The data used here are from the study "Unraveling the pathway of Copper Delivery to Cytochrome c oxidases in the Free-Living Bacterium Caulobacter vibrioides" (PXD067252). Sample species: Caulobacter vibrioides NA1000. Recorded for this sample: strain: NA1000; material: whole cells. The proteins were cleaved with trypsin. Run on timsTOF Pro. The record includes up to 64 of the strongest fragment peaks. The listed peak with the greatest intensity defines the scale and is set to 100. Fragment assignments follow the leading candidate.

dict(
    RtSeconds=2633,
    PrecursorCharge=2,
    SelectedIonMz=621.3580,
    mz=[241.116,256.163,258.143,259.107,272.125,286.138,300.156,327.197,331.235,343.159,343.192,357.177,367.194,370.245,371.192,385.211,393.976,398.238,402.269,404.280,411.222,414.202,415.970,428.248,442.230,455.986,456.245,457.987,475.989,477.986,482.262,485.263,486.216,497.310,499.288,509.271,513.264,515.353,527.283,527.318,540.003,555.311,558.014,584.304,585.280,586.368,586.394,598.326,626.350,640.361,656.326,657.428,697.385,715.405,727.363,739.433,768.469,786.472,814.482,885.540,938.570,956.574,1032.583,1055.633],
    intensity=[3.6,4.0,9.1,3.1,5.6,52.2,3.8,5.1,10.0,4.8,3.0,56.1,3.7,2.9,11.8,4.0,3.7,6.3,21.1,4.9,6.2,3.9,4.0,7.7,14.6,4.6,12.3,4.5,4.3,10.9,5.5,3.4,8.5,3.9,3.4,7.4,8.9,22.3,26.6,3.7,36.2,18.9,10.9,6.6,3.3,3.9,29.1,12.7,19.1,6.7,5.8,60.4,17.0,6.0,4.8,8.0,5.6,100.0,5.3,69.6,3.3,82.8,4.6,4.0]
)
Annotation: {"int AAL": 256.163, "a3+": 258.143, "int EAA": 272.125, "b3+": 286.138, "int AVE": 300.156, "y3+": 331.235, "b4+": 357.177, "int AVEA": 371.192, "y4+": 402.269, "a5+": 428.248, "b5+": 456.245, "y5+": 515.353, "b6+": 585.280, "y6+": 586.394, "b7+": 656.326, "y7+": 657.428, "b8+": 727.363, "y8-H2O+": 768.469, "y8+": 786.472, "y9+": 885.540, "y10-H2O+": 938.570, "y10+": 956.574, "y11+": 1055.633}
Peptide: DAVAVEAALAALK
Match probability: 99%
Modified residues: none | Theoretical neutral mass: 1240.7027 Da | Share of listed intensity explained: 64% | Cleavages seen: 9 of 12 | Protein: Methylmalonyl-CoA mutase MeaA-like protein (CCNA_03177, A0A0H3CCK3) | Organism: Caulobacter vibrioides | Order not shown by the fragments: D1-A2, A11-K13